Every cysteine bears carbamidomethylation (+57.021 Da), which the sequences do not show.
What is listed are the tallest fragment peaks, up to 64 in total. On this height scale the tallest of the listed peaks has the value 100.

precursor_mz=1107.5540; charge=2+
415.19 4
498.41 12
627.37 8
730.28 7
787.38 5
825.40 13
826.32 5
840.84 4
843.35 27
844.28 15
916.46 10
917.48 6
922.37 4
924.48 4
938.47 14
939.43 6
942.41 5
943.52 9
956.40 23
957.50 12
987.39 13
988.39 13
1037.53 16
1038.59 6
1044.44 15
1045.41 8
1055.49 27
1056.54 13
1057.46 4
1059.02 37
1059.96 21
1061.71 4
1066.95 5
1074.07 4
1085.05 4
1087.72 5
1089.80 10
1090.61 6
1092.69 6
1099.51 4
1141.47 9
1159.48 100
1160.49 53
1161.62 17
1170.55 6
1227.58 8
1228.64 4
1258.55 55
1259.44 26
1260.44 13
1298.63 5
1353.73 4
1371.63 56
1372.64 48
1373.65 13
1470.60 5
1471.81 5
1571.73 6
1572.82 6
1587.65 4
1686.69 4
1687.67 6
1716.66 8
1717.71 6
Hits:
1) IDAEVDTVIVN(+0.98)GAECEPLLR (secure, 99%)
Mods: deamidation on N11 | Theoretical neutral mass: 2213.0886 Da | Observed mass: 2213.093 Da
Peak labels:
y4	498.41
y5	627.37
y6	787.38
b8-H2O	825.40
b8	843.35
b8 M+1	844.28
y7	916.46
y7 M+1	917.48
b9-H2O	938.47
b9	956.40
b9 M+1	957.50
y8	987.39
b10-H2O	1037.53
b10-H2O M+1	1038.59
y9	1044.44
y9 M+1	1045.41
b10	1055.49
b10 M+1	1056.54
y10-H2O	1141.47
y10	1159.48
y10 M+1	1160.49
b11	1170.55
b12	1227.58
b12 M+1	1228.64
y11	1258.55
y11 M+1	1259.44
b13	1298.63
y12-H2O	1353.73
y12	1371.63
y12 M+1	1372.64
y13	1470.60
y14	1571.73
y14 M+1	1572.82
b15	1587.65
y15	1686.69
b16	1716.66
b16 M+1	1717.71

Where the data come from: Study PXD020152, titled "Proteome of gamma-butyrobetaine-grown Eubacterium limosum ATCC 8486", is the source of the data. Sample species: Eubacterium limosum. Experimental condition: strain: ATCC 8486; genome: CP019962.1; material: cells; treatment: gamma-butyrobetaine as growth substrate; dose: 50 mM; medium: defined anaerobic low salt medium. The protease used was trypsin. Instrument for these spectra: Orbitrap Fusion. The fragment scans are low resolution (about ±0.5 m/z).